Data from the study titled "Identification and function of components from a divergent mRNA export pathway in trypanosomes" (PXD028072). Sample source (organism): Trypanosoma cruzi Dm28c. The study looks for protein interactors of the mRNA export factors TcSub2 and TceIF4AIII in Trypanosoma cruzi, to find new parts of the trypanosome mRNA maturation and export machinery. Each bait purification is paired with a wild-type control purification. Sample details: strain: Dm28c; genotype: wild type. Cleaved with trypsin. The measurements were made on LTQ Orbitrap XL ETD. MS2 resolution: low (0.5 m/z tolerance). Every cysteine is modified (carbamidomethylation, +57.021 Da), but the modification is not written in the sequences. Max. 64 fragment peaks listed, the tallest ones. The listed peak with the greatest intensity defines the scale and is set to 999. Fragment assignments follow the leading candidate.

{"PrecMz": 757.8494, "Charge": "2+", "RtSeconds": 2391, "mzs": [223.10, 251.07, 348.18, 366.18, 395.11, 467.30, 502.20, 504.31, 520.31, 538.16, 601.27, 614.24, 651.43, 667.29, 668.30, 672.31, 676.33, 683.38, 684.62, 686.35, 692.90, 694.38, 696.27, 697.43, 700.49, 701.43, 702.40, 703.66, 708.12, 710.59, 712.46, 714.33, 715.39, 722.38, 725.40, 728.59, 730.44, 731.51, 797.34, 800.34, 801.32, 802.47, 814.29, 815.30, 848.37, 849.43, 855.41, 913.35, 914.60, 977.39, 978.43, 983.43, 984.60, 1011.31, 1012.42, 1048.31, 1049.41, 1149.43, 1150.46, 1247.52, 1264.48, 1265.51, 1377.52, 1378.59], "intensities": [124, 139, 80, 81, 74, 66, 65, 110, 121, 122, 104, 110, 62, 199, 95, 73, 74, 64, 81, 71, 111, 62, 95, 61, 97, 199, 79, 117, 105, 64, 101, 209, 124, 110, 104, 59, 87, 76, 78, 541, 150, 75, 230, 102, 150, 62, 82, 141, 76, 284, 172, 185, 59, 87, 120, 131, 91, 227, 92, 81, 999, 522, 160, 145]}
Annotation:
m/z 1264.48: y10
m/z 1265.51: y10 M+1
m/z 977.39: y7
m/z 814.29: y6
m/z 1149.43: y9
m/z 667.29: y5
m/z 983.43: a8
m/z 978.43: y7 M+1
m/z 1377.52: y11
m/z 848.37: b7
m/z 1378.59: y11 M+1
m/z 251.07: b2
m/z 1048.31: y8
m/z 223.10: a2
m/z 538.16: b5
m/z 520.31: b5-H2O
m/z 504.31: y4
m/z 815.30: y6 M+1
m/z 668.30: y5 M+1
m/z 1150.46: y9 M+1
m/z 1049.41: y8 M+1
m/z 1011.31: b8
m/z 366.18: b3
m/z 348.18: b3-H2O
m/z 797.34: y6-NH3
m/z 467.30: b4
m/z 683.38: b6-H2O
m/z 849.43: b7 M+1
Peptide: HIDTAYFYNNEK (0.99)
Mods: none; Calculated monoisotopic mass: 1513.6838 Da; Bonds covered: 8 of 11; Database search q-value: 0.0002; Observed mass: 1513.684 Da; Stretches of unproven order: N9-K12